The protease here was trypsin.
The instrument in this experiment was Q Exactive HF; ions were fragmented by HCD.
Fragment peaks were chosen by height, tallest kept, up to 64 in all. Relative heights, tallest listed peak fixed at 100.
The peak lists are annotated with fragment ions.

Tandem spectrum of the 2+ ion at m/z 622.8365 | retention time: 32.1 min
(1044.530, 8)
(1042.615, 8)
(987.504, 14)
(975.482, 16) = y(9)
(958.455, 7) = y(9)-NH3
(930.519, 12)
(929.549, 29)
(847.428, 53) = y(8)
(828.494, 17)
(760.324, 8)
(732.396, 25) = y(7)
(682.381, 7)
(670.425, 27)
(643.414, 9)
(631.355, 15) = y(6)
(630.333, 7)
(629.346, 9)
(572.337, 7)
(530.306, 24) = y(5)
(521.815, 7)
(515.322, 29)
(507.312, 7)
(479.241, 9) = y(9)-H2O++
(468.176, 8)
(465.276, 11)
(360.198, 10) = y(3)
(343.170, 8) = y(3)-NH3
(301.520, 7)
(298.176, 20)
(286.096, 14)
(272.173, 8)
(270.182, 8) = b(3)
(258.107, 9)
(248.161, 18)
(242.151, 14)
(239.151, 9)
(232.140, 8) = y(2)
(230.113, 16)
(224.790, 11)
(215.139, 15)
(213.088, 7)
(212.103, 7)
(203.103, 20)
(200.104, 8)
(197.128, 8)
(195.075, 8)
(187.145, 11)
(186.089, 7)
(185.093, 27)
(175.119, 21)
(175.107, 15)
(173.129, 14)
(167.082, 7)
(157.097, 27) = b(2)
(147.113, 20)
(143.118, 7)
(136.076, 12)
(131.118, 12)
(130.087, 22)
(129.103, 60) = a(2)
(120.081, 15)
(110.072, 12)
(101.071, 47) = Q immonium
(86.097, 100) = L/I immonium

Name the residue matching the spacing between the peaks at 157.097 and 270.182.
They sit 113.085 apart, and that matches leucine or isoleucine (L/I) (residue mass 113.084).

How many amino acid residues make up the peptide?
The peptide is 12 residues long.

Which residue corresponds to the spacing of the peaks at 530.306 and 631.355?
The spacing comes out at 101.049. That corresponds to threonine (T), residue mass 101.048.

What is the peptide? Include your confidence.
GVLQDTTGIQRG
Assignment confidence: 99%

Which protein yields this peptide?
DUF5336 domain-containing protein (OGH68_10200, A0ABY6I4C0), residues 268 to 279.

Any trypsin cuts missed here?
1, after R11.

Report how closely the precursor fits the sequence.
The calculated value is m/z 622.8333, and the resulting error is +5.1 ppm.